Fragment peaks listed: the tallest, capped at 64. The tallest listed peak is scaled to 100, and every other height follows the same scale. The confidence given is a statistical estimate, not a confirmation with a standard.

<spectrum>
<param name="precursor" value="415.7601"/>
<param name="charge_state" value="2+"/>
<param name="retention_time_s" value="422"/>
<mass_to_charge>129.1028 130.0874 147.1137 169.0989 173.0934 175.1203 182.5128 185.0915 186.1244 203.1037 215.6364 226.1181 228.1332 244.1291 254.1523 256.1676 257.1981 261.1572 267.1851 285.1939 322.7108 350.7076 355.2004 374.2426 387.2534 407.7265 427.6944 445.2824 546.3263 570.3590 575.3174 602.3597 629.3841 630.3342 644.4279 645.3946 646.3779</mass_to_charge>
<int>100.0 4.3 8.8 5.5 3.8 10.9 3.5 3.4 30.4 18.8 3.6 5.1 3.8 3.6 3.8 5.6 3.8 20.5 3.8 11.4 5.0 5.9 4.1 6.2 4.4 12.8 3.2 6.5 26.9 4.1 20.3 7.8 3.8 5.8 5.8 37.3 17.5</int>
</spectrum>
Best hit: GKVTAINK (99%)
PTMs: none; Formula: C36H67N11O11; Theoretical neutral mass: 829.5022 Da; Mass error: +4.2 ppm; Explained intensity: 65%; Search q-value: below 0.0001; Source protein: HlyD family secretion protein (SAMN02745219_02155, A0A1M6HZN2); Location: 322-329; Neutral mass: 829.506 Da; Residues the ladder does not order: none
Peak assignments: 147.1137: y1 +K, 261.1572: y2 +N, 374.2426: y3 +I, 445.2824: y4 +A, 546.3263: y5 +T, 645.3946: y6 +V, 387.2534: y7^2 +K, 186.1244: b2 +GK, 285.1939: b3 +V, 570.3590: b6 +TAI, 129.1028: y1-H2O, 130.0874: y1-NH3, 244.1291: y2-NH3, 169.0989: b2-NH3, 267.1851: b3-H2O, 257.1981: a3, 173.0934: internal TA

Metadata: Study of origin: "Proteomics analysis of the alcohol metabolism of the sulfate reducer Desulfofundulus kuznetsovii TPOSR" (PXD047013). The biological material was derived from Desulfofundulus sp. TPOSR. Conditions of this sample: strain: TPOSR (DSM 110707); genome: GCF_011393055.1; material: cells; treatment: lactate (20 mM) as electron donor; time: mid-exponential phase. Peptides were generated by digestion with trypsin. MS2 spectra: HCD, acquired on Orbitrap Exploris 480.